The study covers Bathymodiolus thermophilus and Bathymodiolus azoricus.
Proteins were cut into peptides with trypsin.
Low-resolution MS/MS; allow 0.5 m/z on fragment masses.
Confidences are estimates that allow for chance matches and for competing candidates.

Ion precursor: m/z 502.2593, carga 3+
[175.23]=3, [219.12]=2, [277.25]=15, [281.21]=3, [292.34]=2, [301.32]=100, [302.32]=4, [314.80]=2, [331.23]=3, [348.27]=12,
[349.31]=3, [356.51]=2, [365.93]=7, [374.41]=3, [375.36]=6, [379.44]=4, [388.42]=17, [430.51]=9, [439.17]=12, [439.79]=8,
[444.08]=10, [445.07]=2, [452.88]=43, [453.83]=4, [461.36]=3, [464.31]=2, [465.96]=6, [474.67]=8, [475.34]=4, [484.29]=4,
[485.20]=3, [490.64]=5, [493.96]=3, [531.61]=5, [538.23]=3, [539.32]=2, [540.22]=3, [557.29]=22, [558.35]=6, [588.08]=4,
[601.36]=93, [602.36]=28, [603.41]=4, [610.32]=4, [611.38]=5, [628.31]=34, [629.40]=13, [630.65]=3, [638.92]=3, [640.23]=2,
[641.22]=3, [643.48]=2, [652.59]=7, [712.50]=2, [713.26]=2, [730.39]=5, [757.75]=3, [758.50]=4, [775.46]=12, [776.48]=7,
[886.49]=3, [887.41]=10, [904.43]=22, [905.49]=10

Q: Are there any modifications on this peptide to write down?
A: No modifications to list.

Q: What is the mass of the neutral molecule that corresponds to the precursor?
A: From (m/z − 1.00728) × 3 we get 1503.756 Da.

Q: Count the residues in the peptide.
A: Residues: 13.

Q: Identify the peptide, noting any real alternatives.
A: NSELLAFEPESIR [firm]

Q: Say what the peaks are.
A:
175.23 → y1+
301.32 → y5++
331.23 → b3+
375.36 → y3+
388.42 → b7++
439.17 → y7++
444.08 → b4+ or b8-H2O++
452.88 → b8++
474.67 → y8++
557.29 → b5+
558.35 → b5+ M+1
601.36 → y5+
602.36 → y5+ M+1
610.32 → b6-H2O+
628.31 → b6+
629.40 → b6+ M+1
730.39 → y6+
775.46 → b7+
776.48 → b7+ M+1
887.41 → b8-NH3+
904.43 → b8+
905.49 → b8+ M+1

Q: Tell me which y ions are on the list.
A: y1, y3, y5, y6, y7 and y8.

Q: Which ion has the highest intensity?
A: The peak at m/z 301.32 comes from y5++, that is, the last 5 residues (PESIR), charge 2+.